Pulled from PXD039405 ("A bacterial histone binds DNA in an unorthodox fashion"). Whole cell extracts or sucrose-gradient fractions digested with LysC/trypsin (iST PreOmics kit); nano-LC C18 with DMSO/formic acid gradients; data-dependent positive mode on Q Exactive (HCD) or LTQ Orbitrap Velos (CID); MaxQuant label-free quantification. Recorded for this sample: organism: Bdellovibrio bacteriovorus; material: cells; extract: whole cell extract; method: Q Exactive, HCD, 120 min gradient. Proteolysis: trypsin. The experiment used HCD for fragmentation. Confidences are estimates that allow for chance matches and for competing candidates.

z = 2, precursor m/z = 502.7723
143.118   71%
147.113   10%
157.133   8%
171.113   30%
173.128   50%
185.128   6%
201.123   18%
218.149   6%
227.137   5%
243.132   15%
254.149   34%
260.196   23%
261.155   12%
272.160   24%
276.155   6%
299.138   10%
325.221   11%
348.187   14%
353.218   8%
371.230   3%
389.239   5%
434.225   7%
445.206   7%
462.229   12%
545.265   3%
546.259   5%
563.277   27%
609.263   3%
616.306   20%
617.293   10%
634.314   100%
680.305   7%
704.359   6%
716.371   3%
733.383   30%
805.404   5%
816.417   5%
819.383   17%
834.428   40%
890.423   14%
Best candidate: GITVATNSNK
Est. probability: 0.99
Alternative assignments: none found
Modified residues: none
Molecular formula: C41H73N13O16
Explained intensity: 76%
Bonds covered: 8 of 9
From protein: Lipoprotein (Bd0735, Q6MPV5)
Species: Bdellovibrio bacteriovorus
Order taken from the database: G1-I2
Peak assignments: 147.113 y1, 261.155 y2, 348.187 y3, 462.229 y4, 563.277 y5, 634.314 y6, 733.383 y7, 834.428 y8, 171.113 b2, 272.160 b3, 371.230 b4, 445.206 y4-NH3, 545.265 y5-H2O, 616.306 y6-H2O, 617.293 y6-NH3, 816.417 y8-H2O, 254.149 b3-H2O, 353.218 b4-H2O, 143.118 a2, 173.128 TV-CO internal, 201.123 TV internal
Looks chimeric with: IADGNVTDAK, 2+, precursor 502.26. Ions: 185.128 b2, 218.149 y2, 434.225 y4, 704.359 y7, 819.383 y8, 890.423 y9